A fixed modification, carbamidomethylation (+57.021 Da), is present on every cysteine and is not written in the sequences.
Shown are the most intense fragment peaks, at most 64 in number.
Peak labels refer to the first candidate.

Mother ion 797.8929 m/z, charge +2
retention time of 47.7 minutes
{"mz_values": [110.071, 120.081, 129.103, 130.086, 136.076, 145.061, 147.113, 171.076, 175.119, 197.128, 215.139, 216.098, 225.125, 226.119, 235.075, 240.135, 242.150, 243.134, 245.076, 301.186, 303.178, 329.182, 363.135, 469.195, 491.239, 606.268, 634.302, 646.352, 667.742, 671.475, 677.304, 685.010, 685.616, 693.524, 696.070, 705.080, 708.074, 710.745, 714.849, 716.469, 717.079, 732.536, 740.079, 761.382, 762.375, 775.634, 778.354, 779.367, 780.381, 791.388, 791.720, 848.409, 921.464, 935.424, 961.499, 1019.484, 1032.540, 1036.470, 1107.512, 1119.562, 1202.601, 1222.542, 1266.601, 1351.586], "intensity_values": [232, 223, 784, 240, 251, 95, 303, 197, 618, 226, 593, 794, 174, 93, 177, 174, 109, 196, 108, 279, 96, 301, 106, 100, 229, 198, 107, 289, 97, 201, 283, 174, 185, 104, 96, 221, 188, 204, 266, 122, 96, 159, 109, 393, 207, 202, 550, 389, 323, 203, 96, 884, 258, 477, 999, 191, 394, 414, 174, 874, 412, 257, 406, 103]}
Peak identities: y1 at 175.119 | y2 at 303.178 | y5 at 646.352 | y6 at 761.382 | y7 at 848.409 | y8 at 961.499 | y9 at 1032.540 | y10 at 1119.562 | y11 at 1266.601 | b2 at 145.061 | b3 at 216.098 | b4 at 329.182 | y11-CH4SO at 1202.601 | a4 at 301.186 | int. GAI at 242.150
Top candidate: SGAIM(ox)SALSDTEIQR
Confidence in the match: confident, 99%
Mods: oxidation on M5 | Mass error: +2.8 ppm | Share of listed intensity explained: 39% | Bonds covered: 11 of 14 | Order taken from the database: S1-G2, T11-I13

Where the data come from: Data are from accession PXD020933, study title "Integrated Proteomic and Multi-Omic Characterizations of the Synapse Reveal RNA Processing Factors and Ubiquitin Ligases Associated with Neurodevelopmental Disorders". The study's record names Homo sapiens and Mus musculus. The protease used was trypsin. MS instrument: Q Exactive | fragmentation: HCD.